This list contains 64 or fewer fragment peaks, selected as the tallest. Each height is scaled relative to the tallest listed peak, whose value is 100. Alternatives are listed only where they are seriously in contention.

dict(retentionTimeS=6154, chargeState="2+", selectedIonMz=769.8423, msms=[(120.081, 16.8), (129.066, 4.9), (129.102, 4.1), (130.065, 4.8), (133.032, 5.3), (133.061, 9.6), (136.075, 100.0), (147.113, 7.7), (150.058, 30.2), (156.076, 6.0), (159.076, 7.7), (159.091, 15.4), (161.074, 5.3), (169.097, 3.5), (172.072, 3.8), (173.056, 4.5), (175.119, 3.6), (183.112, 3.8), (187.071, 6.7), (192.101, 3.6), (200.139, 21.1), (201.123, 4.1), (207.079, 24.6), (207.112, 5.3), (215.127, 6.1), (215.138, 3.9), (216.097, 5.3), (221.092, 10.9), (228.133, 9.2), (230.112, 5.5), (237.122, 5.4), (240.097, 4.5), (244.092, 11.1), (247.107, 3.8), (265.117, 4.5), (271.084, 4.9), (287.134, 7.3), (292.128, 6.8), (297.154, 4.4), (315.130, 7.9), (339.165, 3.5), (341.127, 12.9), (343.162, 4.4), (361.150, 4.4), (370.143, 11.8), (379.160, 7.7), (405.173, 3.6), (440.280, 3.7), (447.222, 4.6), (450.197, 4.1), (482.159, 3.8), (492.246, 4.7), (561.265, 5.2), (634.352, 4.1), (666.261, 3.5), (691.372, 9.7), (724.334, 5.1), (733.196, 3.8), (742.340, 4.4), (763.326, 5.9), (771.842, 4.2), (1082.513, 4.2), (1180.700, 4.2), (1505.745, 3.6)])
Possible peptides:
1) YTNLSYIGEGAYGM: firm, 99%
PTMs: none
Molecular formula: C69H99N15O23S
Calculated monoisotopic mass: 1537.6759 Da
Precursor mass error: -3.8 ppm
Explained intensity: 59%
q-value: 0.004
Protein: Mitogen-activated protein kinase 1 (MAPK1, P28482)
Species: Homo sapiens
Stretches of unproven order: Y1-T2, S5-Y6, I7-A11
Explained peaks: 129.066 = GA internal, 136.075 = immonium Y, 150.058 = y1, 159.076 = GE-CO internal, 183.112 = LS-H2O internal, 187.071 = GE internal, 200.139 = NL-CO internal, 201.123 = LS internal, 207.079 = y2, 216.097 = TN internal, 221.092 = YG internal, 228.133 = NL internal, 237.122 = a2, 244.092 = GEG internal, 247.107 = b2-H2O, 265.117 = b2, 292.128 = GAY internal, 315.130 = GEGA internal, 361.150 = b3-H2O, 370.143 = y3, 379.160 = b3, 492.246 = b4, 561.265 = b5-H2O, 666.261 = y7-H2O, 724.334 = b6-H2O, 742.340 = b6

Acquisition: The biological source of the sample is Homo sapiens. Conditions of this sample: strain: hTERT ipn02.3 2lambda Schwann cell line; material: cultured Schwann cells; genotype: NF2 knockout; clone: NF2 knockout clone 3; medium: DMEM with 10% fetal bovine serum; extract: multiplexed kinase inhibitor bead (MIB) enrichment. enzyme=trypsin. MS2 spectra: HCD, acquired on Q Exactive HF.